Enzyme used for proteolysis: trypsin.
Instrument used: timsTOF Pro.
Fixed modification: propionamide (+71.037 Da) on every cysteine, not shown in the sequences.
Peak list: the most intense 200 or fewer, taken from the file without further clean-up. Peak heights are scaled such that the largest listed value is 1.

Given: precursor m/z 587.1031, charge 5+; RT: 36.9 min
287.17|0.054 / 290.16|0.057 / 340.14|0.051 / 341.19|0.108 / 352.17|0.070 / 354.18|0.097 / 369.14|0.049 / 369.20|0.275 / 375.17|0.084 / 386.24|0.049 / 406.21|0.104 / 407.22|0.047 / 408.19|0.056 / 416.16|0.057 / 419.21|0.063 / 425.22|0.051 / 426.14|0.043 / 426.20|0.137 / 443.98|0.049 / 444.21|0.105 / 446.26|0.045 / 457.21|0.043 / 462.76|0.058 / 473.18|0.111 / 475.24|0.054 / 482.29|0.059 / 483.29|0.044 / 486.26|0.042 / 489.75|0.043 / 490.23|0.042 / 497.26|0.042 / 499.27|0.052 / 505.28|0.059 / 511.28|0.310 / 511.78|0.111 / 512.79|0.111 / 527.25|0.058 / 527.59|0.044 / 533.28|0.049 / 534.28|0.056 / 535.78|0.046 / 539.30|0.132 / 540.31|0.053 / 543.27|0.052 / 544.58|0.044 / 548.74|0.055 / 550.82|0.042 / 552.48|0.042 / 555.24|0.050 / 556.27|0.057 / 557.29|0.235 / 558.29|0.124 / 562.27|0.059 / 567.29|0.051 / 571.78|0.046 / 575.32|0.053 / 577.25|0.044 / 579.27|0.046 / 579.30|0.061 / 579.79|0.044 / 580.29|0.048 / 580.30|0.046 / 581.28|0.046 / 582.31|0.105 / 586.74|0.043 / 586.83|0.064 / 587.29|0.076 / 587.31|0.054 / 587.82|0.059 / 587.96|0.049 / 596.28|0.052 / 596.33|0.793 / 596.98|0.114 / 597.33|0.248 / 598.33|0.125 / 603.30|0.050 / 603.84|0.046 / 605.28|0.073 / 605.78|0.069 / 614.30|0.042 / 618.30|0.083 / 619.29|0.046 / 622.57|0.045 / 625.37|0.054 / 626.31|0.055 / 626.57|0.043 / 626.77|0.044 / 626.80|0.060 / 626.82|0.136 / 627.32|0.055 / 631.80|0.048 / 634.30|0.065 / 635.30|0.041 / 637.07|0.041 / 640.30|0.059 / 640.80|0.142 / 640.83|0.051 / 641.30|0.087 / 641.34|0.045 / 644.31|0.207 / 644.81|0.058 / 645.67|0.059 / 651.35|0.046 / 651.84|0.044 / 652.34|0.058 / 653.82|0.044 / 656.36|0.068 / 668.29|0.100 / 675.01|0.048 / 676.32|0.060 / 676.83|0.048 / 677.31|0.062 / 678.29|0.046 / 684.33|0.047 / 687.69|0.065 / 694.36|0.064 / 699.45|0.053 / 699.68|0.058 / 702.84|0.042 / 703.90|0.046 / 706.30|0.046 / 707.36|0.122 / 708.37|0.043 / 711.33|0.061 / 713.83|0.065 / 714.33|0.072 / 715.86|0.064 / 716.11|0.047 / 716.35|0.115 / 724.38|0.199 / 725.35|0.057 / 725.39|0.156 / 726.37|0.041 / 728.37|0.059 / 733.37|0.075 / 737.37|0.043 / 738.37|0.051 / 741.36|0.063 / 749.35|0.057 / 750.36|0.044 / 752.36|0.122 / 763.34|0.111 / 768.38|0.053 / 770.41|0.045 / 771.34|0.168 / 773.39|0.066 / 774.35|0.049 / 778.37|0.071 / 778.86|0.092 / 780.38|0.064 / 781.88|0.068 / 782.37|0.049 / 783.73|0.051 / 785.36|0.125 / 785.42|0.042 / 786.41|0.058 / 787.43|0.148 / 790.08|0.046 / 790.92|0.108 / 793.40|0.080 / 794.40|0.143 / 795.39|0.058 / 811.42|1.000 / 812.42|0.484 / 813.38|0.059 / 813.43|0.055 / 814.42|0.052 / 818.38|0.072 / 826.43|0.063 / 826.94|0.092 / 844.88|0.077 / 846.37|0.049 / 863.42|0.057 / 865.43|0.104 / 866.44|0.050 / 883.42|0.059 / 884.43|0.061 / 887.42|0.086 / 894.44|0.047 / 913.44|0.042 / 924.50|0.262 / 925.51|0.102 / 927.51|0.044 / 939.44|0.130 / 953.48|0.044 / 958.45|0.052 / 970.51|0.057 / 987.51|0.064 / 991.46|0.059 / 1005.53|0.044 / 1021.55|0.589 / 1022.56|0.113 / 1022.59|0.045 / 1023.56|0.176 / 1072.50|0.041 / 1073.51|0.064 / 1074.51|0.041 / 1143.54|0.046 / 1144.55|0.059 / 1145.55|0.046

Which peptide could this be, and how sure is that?
* ASTIGHYDINAHACVTGKPISQGGIHGR (very strong)

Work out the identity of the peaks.
y(3) at 369.20 | y(4) at 482.29 | y(5) at 539.30 | y(6) at 596.33 | y(7) at 724.38 | y(8) at 811.42 | y(8)(2+) at 406.21 | y(9) at 924.50 | y(9)(2+) at 462.76 | y(10) at 1021.55 | y(10)(2+) at 511.28 | y(10)(3+) at 341.19 | y(11)(2+) at 575.32 | y(12)(2+) at 603.84 | y(14)(2+) at 703.90 | y(15)(2+) at 790.92 | y(16)(2+) at 826.43 | y(17)(3+) at 596.98 | y(19)(2+) at 987.51 | b(6) at 567.29 | b(9) at 958.45 | b(10) at 1072.50 | b(11) at 1143.54 | b(12)(2+) at 640.80 | b(13)(2+) at 676.32 | b(14)(2+) at 763.34 | b(16)(2+) at 863.42 | y(3)-17 at 352.17 | y(6)-17 at 579.30 | y(7)-17 at 707.36 | y(7)-17(2+) at 354.18 | y(8)-18 at 793.40 | y(8)-17 at 794.40 | b(12)-18(2+) at 631.80 | int. TGK at 287.17 | int. CVT at 375.17 | int. HYD at 416.16 | int. GHYD at 473.18 | y(10)(2+) M+1 at 511.78 | y(6)-17 M+1 at 580.30 | y(6) M+1 at 597.33 | y(6) M+2 at 598.33 | b(12)(2+) M+1 at 641.30 | b(13)(2+) M+1 at 676.83 | y(7) M+1 at 725.39 | y(8) M+1 at 812.42 | y(8) M+2 at 813.43 | y(16)(2+) M+1 at 826.94 | y(10) M+1 at 1022.56 | b(11) M+1 at 1144.55 | b(11) M+2 at 1145.55

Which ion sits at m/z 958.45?
The ion observed at m/z 958.45 is b(9). It represents the first 9 residues (ASTIGHYDI), charge 1+.

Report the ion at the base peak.
The ion at m/z 811.42 is y(8), corresponding to the last 8 residues (SQGGIHGR), charge 1+.